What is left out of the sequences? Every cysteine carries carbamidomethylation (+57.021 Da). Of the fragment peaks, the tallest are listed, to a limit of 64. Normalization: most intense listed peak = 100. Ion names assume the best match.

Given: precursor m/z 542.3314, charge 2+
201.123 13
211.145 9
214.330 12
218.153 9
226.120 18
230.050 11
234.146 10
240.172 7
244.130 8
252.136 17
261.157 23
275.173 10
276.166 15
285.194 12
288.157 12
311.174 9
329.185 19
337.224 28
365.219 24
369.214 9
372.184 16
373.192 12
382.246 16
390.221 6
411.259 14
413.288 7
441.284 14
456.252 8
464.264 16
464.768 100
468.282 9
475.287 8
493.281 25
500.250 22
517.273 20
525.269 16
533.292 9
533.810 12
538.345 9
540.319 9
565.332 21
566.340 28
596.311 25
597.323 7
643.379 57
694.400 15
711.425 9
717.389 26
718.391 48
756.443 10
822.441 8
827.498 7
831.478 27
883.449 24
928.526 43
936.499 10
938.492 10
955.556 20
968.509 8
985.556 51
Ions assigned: 218.153: y2 +AK, 275.173: y3 +G, 475.287: y4 +K[+72.0211], 643.379: y6 +PA, 827.498: y8 +AI, 955.556: y10 +GA, 441.284: b5, 538.345: b6 +P, 201.123: y2-NH3, 311.174: b4-NH3, 261.157: b6-NH3²⁺, 413.288: a5, 533.810: precursor-NH3²⁺
Suggested sequence: KGAAIPAK[+72.0211]GAK
Match confidence: fair, 75%
Other possibilities: none close

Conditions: Biological source: Homo sapiens. Sample conditions: strain: HepG2; material: cells; health: hepatoblastoma; genotype: wild type; extract: lysine lactylation peptide enrichment (pan anti-Kla). Proteolytic enzyme: trypsin. The instrument in this experiment was Q Exactive HF; ions were fragmented by HCD.